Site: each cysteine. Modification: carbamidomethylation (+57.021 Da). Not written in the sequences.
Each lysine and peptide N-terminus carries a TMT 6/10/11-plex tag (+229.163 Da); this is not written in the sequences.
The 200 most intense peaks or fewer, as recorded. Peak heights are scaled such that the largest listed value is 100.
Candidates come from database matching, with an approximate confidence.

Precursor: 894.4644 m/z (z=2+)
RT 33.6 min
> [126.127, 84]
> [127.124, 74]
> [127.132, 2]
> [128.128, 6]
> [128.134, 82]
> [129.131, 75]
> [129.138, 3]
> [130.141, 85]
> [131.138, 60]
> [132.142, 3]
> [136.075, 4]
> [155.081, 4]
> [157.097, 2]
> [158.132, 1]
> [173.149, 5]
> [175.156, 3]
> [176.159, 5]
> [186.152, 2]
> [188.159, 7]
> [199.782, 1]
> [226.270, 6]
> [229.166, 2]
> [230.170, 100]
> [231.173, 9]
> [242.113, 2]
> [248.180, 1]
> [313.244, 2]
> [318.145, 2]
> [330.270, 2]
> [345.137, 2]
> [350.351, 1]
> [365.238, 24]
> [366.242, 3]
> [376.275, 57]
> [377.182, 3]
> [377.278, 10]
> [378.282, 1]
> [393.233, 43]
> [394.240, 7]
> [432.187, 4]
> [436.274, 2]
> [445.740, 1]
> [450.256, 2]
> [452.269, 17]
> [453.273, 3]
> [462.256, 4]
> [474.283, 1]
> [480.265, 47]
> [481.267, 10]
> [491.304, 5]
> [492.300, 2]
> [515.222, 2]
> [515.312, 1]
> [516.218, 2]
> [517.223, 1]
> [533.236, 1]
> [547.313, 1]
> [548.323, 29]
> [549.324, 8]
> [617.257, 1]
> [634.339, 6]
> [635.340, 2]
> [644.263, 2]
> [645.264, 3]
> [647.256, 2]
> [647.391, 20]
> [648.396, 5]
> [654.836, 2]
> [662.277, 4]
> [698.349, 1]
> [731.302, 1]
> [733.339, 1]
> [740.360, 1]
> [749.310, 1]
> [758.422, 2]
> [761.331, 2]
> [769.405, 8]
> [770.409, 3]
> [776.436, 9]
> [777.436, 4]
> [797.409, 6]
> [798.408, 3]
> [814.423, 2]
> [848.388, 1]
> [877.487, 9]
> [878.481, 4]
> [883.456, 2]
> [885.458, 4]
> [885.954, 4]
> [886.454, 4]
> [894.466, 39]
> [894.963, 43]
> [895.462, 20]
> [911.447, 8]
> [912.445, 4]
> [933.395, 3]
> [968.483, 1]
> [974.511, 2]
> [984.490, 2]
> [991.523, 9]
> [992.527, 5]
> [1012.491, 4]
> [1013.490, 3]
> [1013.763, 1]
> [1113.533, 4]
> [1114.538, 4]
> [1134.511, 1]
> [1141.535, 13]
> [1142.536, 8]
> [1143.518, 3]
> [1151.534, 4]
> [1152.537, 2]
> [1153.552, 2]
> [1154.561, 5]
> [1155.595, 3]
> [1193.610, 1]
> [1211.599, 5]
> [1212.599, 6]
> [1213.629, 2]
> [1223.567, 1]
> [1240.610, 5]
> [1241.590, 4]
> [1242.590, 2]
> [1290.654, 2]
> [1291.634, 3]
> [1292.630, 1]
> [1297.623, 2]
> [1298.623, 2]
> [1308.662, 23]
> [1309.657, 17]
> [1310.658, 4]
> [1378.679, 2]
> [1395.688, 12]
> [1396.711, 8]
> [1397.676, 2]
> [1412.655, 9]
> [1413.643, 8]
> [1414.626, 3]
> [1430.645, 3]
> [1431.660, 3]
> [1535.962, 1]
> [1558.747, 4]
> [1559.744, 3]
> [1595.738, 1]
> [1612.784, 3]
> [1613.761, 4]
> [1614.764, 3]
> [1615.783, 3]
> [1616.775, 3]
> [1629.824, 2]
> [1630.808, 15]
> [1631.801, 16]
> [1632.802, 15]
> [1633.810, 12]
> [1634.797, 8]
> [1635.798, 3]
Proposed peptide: YSPGYNTEVGDK
Confidence: secure
Modifications: only the fixed ones; Calculated mass: 1786.9143 Da; Cleavages seen: 11 of 11; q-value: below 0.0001; Source protein: NADH dehydrogenase [ubiquinone] 1 alpha subcomplex subunit 10, mitochondrial (NDUFA10, O95299); Organism: Homo sapiens; Observed mass: 1786.914 Da
Fragment matches:
376.275 y1
491.304 y2
548.323 y3
647.391 y4
776.436 y5
877.487 y6
991.523 y7
1211.599 y9
1308.662 y10
654.836 y10 2+
1395.688 y11
698.349 y11 2+
393.233 b1
480.265 b2
634.339 b4
797.409 b5
911.447 b6
1012.491 b7
1141.535 b8
1240.610 b9
1297.623 b10
1412.655 b11
758.422 y5-H2O
1290.654 y10-H2O
1291.634 y10-NH3
462.256 b2-H2O
1223.567 b9-NH3
365.238 a1
452.269 a2
769.405 a5
883.456 a6
1113.533 a8
885.458 precursor-H2O 2+
894.466 precursor 2+
155.081 int(PG)
157.097 int(VG)
242.113 int(SPG)
318.145 int(PGY)
345.137 int(NTE)
432.187 int(PGYN)
533.236 int(PGYNT)
662.277 int(PGYNTE)
136.075 imm Y
230.170 cleaved tag
126.127 tag reporter
127.124 tag reporter
127.132 tag reporter
128.128 tag reporter
128.134 tag reporter
129.131 tag reporter
129.138 tag reporter
130.141 tag reporter
131.138 tag reporter
132.142 tag reporter isotope
231.173 cleaved tag isotope
366.242 a1 isotope
377.278 y1 isotope
378.282 y1 2nd isotope
394.240 b1 isotope
453.273 a2 isotope
481.267 b2 isotope
549.324 y3 isotope
635.340 b4 isotope
648.396 y4 isotope
770.409 a5 isotope
777.436 y5 isotope
798.408 b5 isotope
885.954 precursor-H2O 2+ isotope
886.454 precursor-H2O 2+ 2nd isotope
894.963 precursor 2+ isotope
895.462 precursor 2+ 2nd isotope
912.445 b6 isotope
992.527 y7 isotope
1013.490 b7 isotope
1114.538 a8 isotope
1142.536 b8 isotope
1212.599 y9 isotope
1292.630 y10-NH3 isotope
1298.623 b10 isotope
1309.657 y10 isotope
1310.658 y10 2nd isotope

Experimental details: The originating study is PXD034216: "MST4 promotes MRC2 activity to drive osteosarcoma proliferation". The origin of the sample is Homo sapiens. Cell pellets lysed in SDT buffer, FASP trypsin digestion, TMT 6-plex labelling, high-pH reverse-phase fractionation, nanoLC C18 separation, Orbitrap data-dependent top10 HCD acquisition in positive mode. Sample details: strain: SaOS-2; material: osteosarcoma cells; tmt mix: MST4 overexpression and empty vector control, three replicates each. Protease: trypsin. Setup: Orbitrap Fusion, HCD.